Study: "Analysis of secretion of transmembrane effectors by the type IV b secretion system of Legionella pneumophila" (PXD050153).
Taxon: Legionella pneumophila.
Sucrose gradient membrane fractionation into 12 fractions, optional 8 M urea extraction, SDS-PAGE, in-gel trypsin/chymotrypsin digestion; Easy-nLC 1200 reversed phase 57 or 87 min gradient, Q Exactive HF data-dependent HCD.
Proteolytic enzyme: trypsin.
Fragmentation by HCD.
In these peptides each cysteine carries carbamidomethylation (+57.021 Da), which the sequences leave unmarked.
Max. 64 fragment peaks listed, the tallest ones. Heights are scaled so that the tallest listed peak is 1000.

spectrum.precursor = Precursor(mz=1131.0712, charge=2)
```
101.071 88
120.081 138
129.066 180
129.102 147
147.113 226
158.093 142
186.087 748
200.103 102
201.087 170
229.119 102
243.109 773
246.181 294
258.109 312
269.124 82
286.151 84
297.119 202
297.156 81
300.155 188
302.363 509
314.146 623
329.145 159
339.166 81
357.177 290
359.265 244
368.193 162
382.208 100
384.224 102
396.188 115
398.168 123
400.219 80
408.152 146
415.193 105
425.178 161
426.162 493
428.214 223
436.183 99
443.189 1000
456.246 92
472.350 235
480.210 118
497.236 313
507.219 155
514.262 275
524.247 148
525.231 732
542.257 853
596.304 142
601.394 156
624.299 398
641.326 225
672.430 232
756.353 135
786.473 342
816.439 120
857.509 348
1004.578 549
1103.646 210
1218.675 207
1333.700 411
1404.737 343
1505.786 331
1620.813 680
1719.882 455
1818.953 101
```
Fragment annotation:
443.189 b5
542.257 b6
243.109 b3
186.087 b2
525.231 b6-NH3
1620.813 y15
314.146 b4
1004.578 y9
426.162 b5-NH3
1719.882 y16
1333.700 y12
624.299 b7-NH3
857.509 y8
1404.737 y13
786.473 y7
1505.786 y14
258.109 internal-GAE
246.181 y2
357.177 internal-GAEV
514.262 a6
359.265 y3
472.350 y4
672.430 y6
147.113 y1
641.326 b7
428.214 internal-NAEL
1103.646 y10
1218.675 y11
297.119 b4-NH3
300.155 internal-AEV
129.066 internal-AG
201.087 internal-AE
425.178 b5-H2O
329.145 internal-AGAE
601.394 y5
524.247 b6-H2O
129.102 y1-H2O
158.093 a2
120.081 imm(F)
756.353 b8
415.193 a5
200.103 internal-AGA
229.119 internal-EV
1818.953 y17
101.071 internal-AG-CO
286.151 a4
Peptide call: NAGAEVVDTADDVFANAELIVK (0.99)
PTMs: none
Formula: C98H157N25O36
Calculated monoisotopic mass: 2260.1223 Da
Precursor mass error: +2.4 ppm
Explained intensity: 85%
Bond coverage: 20 of 21
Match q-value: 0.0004
Organism: Legionella pneumophila